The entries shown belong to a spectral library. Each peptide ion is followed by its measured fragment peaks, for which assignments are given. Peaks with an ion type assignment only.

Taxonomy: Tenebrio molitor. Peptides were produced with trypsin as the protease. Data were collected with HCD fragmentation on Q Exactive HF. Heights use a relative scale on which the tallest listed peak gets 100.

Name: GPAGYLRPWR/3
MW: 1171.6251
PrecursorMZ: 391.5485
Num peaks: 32
112.087 3 immonium R-NH3
127.087 42 a2
136.076 19 immonium Y
141.102 6 int(PA-CO)
155.082 21 b2
158.092 2 y1-NH3
169.097 4 int(PA)
175.119 15 y1
193.097 6 int(GY-CO)
221.092 2 int(GY)
226.118 2 b3
292.129 5 int(AGY)
299.167 1 y4-NH3 2+
307.679 1 y4 2+
364.224 2 y5 2+
372.542 7 y9 3+
385.873 1 precursor-NH3 3+
437.241 2 y6-NH3 2+
440.243 1 y3-H2O
441.223 3 y3-NH3
445.754 3 y6 2+
458.251 15 y3
465.751 2 y7-NH3 2+
474.264 36 y7 2+
490.277 1 int(GYLR)
501.271 3 y8-NH3 2+
509.783 100 y8 2+
558.309 3 y9 2+
597.326 8 y4-NH3
710.409 11 y5-NH3
873.471 2 y6-NH3
930.492 4 y7-NH3
How sure: almost certain, 99%

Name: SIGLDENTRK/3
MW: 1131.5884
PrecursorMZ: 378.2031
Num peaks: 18
112.087 4 immonium R-NH3
129.103 39 y1-H2O
130.087 13 y1-NH3
147.113 19 y1
173.129 100 a2
201.123 11 b2
286.141 4 int(GLD)
315.171 7 y5-H2O 2+
381.691 10 y6 2+
404.262 4 y3
438.234 4 y7 2+
466.744 21 y8 2+
518.305 12 y4
630.321 3 y5-NH3
647.347 16 y5
744.364 4 y6-H2O
745.350 6 y6-NH3
762.376 39 y6
How sure: almost certain, 99%

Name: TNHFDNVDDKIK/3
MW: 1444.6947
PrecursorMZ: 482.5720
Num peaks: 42
110.072 34 immonium H
120.081 26 immonium F
129.103 99 y1-H2O
130.087 24 y1-NH3
147.113 36 y1
186.138 5 y3-NH3 2+
199.071 7 b2-NH3
215.104 5 int(VD)
216.098 7 b2
244.129 16 int(DK)
252.110 11 int(NH)
252.162 12 y4 2+
257.139 6 int(HF-CO)
260.197 28 y2
285.135 11 int(HF)
308.131 7 b5 2+
309.676 5 y5 2+
335.147 14 b3-H2O
336.132 9 b3-NH3
353.157 31 b3
356.639 13 b6-NH3 2+
357.212 11 int(DKI)
359.155 20 int(DDK)
359.208 5 y6 2+
388.292 22 y3
400.163 10 int(HFD)
472.240 41 int(DDKI)
500.226 13 b4
503.319 39 y4
514.207 18 int(NHFD)
597.240 9 b5-H2O
598.228 11 b5-NH3
600.337 14 y5-H2O
615.255 27 b5
615.806 6 y10 2+
618.347 100 y5
701.302 12 a6
711.285 11 b6-H2O
712.273 25 b6-NH3
717.418 10 y6
729.296 61 b6
831.459 5 y7
How sure: almost certain, 99%